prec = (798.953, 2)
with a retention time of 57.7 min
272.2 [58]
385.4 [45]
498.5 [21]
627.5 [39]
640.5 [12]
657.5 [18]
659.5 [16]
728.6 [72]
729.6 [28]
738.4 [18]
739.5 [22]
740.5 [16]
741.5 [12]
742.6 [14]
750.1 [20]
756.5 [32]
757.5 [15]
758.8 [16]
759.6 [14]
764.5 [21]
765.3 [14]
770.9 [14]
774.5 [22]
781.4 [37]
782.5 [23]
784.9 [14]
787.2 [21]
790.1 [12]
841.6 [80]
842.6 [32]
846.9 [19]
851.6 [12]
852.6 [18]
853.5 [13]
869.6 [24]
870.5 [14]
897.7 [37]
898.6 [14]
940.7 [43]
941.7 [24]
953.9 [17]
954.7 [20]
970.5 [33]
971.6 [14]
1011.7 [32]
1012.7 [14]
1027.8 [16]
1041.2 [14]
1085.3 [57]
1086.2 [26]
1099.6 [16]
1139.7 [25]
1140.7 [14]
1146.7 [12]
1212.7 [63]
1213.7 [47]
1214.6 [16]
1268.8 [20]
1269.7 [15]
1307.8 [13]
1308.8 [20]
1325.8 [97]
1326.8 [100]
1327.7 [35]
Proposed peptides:
* NTLEQAVITELLPR (99%)
Chemical formula: C70H121N19O23
Calculated monoisotopic mass: 1595.8883 Da
Matched intensity: 65%
Backbone bonds with an ion: 10 of 13
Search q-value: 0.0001
Species: Chlamydomonas reinhardtii
Order not fixed by the main ion series: N1-L3, P13-R14
Ions assigned:
mz,ion
272.2,y2
385.4,y3
498.5,y4
627.5,y5
728.6,y6
841.6,y7
940.7,y8
1011.7,y9
1139.7,y10
1268.8,y11
657.5,b6
756.5,b7
869.6,b8
970.5,b9
1099.6,b10
1212.7,b11
1325.8,b12
640.5,b6-NH3
851.6,b8-H2O
852.6,b8-NH3
1307.8,b12-H2O
1308.8,b12-NH3
790.1,p-H2O++
729.6,y6 isotope
757.5,b7 isotope
842.6,y7 isotope
870.5,b8 isotope
941.7,y8 isotope
971.6,b9 isotope
1012.7,y9 isotope
1140.7,y10 isotope
1213.7,b11 isotope
1269.7,y11 isotope
1326.8,b12 isotope

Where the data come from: Species: Chlamydomonas reinhardtii. Conditions of this sample: run type: fraction series; material: whole cells; fraction: 50. The enzyme used for digestion was trypsin. For these spectra the fragmentation method was CID. Fragment masses are of low resolution, good to about 0.5 m/z.